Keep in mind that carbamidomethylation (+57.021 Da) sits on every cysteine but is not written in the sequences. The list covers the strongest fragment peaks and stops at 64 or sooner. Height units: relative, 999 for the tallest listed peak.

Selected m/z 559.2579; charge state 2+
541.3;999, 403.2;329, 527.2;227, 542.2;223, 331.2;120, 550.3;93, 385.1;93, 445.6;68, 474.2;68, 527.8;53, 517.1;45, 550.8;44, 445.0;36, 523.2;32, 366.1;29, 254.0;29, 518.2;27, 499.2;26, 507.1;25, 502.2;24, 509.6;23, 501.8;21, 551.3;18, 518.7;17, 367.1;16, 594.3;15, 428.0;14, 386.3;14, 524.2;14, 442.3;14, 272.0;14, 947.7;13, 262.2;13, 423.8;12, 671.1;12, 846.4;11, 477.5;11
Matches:
1. VATDHM(+15.99)GQSR: 90%
Mods: oxidation on M6; Error: +2.7 ppm; Share of listed intensity explained: 8%; Backbone bonds with an ion: 3 of 9; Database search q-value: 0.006; Observed mass: 1116.501 Da; Order taken from the database: V1-A2, T3-D4, H5-Q8, S9-R10
Labelled peaks: 262.2 y2 | 366.1 y6(2+) | 474.2 y8(2+) | 254.0 b3-18 | 550.3 prec-18(2+)

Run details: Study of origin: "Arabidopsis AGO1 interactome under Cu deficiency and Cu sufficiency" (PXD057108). The sample was prepared from Arabidopsis thaliana. Protease: trypsin. The instrument in this experiment was Orbitrap Fusion; ions were fragmented by CID. The fragment scans are low resolution (about ±0.5 m/z).